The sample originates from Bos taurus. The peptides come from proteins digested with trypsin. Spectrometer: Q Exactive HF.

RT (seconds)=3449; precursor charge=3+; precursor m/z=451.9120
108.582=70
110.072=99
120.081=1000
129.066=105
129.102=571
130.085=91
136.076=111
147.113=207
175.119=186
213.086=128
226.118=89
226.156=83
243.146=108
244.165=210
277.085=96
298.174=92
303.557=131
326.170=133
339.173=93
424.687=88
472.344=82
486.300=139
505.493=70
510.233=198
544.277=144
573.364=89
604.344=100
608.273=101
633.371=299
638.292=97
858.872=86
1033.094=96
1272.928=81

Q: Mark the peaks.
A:
ion	m/z
y1 +K	147.113
y2 +P	244.165
y4 +NK	486.300
y5 +F	633.371
b2 +M[+15.9949]E	277.085
b5 +IFA	608.273
y1-18	129.102
y1-17	130.085
y2-18	226.156
b2-64	213.086
b3-64	326.170
b5-64	544.277
int NK	243.146
imm F	120.081

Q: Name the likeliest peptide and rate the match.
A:
- M[+15.9949]EIFALFNKPK (confident)

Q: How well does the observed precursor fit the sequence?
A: Error in ppm: -1.5 (calculated m/z 451.9127).

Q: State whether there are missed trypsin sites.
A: No missed sites.

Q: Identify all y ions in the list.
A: y1, y2, y4 and y5.